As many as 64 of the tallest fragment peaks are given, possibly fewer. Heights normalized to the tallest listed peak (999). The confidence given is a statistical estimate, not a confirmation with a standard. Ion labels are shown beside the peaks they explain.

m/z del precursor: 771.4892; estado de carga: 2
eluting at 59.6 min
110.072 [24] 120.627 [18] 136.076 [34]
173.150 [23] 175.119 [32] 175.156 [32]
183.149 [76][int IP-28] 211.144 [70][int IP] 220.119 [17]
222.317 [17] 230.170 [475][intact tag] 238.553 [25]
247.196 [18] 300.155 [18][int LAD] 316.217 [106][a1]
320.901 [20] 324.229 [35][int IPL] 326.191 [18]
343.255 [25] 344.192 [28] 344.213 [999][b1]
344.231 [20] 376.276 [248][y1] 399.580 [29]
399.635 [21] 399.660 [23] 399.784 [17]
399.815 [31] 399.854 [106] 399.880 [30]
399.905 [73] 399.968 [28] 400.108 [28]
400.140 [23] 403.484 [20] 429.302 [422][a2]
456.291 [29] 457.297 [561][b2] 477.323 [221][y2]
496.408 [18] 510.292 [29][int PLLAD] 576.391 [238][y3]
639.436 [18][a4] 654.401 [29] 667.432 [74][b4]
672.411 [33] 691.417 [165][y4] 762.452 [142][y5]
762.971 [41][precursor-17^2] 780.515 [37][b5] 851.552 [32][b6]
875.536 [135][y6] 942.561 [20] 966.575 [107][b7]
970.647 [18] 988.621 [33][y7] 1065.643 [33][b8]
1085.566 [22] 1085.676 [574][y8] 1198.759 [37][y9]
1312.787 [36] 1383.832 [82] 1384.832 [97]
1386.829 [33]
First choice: (+229.16)-NIPLLADVTK(+229.16)
Assignment confidence: 0.99
Mods: a TMT 6/10/11-plex tag on the N-terminus and a TMT 6/10/11-plex tag on K10 | Chemical formula: C65[13C]8H126N14[15N]2O19 | Calculated mass: 1540.9594 Da | Bonds covered: 9 of 9 | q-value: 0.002 | Observed mass: 1540.964 Da | Cleavage: one end was not made by the enzyme

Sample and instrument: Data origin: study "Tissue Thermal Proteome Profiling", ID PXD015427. Species sampled: Rattus norvegicus. For digestion, trypsin was used. Instrument: Q Exactive; fragmentation: HCD.